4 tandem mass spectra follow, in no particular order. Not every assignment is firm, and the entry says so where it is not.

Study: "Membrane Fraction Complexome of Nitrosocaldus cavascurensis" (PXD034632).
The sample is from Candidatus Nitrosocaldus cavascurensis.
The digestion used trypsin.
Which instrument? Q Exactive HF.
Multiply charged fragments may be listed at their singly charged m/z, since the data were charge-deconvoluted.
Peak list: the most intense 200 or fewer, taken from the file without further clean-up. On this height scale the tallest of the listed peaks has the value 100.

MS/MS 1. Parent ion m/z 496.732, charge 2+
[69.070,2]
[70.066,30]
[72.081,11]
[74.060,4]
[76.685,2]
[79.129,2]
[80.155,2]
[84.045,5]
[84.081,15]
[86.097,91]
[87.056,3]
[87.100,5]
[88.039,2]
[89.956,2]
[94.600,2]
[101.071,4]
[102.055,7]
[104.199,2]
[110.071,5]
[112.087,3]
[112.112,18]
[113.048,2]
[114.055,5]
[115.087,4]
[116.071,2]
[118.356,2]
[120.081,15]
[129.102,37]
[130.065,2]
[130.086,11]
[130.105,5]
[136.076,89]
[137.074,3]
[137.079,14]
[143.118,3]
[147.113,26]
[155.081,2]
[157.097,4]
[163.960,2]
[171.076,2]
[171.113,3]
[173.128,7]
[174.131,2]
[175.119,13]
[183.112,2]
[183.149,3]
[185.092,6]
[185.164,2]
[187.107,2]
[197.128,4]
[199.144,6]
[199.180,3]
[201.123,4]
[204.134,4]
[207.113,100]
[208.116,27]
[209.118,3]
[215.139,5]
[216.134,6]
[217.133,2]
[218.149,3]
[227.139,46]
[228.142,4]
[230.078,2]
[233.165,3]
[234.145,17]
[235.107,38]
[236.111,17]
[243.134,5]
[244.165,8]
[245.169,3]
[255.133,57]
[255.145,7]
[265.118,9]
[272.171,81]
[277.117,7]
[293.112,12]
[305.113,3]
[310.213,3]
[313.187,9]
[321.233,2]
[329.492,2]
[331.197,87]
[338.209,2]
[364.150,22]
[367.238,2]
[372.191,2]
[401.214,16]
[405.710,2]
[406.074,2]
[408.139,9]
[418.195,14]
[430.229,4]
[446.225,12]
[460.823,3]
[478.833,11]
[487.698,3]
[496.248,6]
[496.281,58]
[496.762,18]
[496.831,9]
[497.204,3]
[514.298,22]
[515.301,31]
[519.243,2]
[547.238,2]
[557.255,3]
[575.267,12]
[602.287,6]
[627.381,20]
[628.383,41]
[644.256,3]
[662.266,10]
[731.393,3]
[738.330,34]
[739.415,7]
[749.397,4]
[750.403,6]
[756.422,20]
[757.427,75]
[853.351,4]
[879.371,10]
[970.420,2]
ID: [Delta:H(2)C(2)]-LDYEDPSK
How sure: high
Protein match: YNCE-like beta-propeller domain-containing protein (NCAV_0415, A0A2K5APS5)
Peak labels: 70.066 = P immonium | 84.045 = E-H2O immonium | 84.081 = K-NH3 immonium | 86.097 = L/I immonium | 87.100 = L/I immonium isotope | 88.039 = D immonium | 102.055 = E immonium | 112.112 = a1+ | 129.102 = y1-H2O+ | 130.086 = y1-NH3+ | 130.105 = y1-H2O+ isotope | 136.076 = Y immonium | 137.079 = Y immonium isotope | 147.113 = y1+ | 157.097 = internal-PS-CO | 185.092 = internal-PS | 216.134 = y2-H2O+ | 227.139 = a2+ | 228.142 = a2+ isotope | 234.145 = y2+ | 255.133 = b2+ | 265.118 = internal-YE-CO | 293.112 = internal-YE | 313.187 = y3-H2O+ | 331.197 = y3+ | 408.139 = internal-DYE | 418.195 = b3+ | 446.225 = y4+ | 519.243 = a4+ | 547.238 = b4+ | 557.255 = y5-H2O+ | 575.267 = y5+ | 644.256 = b5-H2O+ | 662.266 = b5+ | 738.330 = y6+ | 853.351 = y7+

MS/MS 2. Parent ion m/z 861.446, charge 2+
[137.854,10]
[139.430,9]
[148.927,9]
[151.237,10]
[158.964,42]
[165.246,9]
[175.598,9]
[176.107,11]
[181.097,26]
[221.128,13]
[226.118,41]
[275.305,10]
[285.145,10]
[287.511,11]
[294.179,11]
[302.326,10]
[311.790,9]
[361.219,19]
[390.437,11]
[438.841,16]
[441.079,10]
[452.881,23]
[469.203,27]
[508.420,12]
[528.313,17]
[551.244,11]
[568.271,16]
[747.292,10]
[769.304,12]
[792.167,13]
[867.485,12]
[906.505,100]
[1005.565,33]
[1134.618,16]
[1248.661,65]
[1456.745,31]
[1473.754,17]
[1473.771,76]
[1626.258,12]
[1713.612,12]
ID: FTPQNEVGVEFLSVR
How sure: high
Protein match: Uncharacterized protein (NCAV_1162, A0A2K5ARU7); Cleavage: one end was not made by the enzyme
Peak labels: 221.128 = a2+ | 226.118 = internal-PQ | 361.219 = y3+ | 469.203 = internal-PQNE | 568.271 = internal-PQNEV | 906.505 = y8+ | 1005.565 = y9+ | 1134.618 = y10+ | 1248.661 = y11+ | 1456.745 = y13-NH3+ | 1473.771 = y13+

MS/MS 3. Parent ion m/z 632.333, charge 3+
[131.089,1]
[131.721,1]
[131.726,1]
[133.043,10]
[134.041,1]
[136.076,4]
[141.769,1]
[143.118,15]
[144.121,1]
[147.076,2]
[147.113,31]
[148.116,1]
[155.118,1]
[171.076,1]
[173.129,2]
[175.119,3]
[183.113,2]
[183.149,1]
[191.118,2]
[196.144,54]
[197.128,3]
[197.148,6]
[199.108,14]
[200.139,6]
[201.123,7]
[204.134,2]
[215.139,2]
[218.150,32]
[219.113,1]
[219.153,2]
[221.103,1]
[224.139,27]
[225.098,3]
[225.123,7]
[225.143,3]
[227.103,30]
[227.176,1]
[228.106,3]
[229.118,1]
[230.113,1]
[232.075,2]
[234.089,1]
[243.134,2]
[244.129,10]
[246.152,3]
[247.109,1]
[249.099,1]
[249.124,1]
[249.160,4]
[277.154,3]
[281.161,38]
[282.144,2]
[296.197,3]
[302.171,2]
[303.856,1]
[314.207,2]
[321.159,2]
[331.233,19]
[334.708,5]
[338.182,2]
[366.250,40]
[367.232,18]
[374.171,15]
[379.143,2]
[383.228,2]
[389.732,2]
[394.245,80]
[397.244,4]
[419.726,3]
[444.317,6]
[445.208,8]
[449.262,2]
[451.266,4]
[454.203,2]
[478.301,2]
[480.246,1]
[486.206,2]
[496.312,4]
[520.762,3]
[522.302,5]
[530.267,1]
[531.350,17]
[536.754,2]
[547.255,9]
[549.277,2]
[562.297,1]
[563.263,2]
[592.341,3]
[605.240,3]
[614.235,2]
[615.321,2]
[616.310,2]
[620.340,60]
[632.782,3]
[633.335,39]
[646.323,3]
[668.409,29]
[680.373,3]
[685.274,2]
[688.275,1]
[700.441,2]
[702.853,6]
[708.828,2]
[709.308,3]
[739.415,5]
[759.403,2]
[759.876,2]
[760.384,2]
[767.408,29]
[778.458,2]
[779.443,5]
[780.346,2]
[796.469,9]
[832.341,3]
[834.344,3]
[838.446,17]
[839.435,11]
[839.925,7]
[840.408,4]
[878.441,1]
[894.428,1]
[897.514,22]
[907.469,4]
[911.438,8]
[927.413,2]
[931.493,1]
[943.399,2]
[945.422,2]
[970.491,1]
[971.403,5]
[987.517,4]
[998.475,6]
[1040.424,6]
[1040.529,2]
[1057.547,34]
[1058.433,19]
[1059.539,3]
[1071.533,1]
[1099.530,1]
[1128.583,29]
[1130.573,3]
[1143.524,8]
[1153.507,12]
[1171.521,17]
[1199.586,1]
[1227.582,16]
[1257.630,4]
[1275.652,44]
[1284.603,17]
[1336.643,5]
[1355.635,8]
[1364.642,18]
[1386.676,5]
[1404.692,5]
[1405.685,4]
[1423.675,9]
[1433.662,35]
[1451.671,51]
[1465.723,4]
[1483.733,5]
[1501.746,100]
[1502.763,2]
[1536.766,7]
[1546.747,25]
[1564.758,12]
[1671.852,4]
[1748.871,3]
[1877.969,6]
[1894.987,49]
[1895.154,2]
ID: not identified

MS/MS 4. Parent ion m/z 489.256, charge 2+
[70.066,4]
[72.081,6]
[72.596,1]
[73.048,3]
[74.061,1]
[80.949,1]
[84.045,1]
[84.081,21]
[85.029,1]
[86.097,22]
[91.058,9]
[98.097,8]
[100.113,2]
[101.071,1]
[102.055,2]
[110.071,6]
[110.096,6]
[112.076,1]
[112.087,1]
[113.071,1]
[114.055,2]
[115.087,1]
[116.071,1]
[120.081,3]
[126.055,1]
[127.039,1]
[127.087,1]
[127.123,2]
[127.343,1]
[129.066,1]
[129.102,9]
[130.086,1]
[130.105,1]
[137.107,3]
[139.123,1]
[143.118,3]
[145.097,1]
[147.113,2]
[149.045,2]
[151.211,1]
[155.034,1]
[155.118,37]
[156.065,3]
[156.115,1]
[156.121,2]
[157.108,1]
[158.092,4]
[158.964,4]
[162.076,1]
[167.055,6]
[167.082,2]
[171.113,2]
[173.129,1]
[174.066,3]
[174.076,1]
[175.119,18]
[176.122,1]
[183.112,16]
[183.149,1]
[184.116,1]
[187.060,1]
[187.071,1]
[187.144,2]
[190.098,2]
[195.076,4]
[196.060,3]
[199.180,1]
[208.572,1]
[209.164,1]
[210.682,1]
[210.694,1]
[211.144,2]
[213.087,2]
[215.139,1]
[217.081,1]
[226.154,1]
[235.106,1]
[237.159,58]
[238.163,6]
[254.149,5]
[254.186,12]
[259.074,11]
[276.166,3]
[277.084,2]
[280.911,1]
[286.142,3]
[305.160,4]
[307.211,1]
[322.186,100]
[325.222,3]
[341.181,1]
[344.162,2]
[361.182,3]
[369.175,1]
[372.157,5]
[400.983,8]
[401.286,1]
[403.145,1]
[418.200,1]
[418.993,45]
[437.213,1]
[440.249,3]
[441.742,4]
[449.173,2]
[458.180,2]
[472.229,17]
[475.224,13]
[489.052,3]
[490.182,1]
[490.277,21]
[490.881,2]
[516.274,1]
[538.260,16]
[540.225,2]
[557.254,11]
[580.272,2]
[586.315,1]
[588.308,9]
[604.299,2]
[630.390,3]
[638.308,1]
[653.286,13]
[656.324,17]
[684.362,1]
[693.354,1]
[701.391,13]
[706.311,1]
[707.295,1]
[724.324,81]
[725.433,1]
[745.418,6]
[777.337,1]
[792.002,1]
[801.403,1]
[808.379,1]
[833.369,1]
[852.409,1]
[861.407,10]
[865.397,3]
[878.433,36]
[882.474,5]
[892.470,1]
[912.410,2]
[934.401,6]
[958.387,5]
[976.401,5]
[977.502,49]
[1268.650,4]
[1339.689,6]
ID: no peptide assigned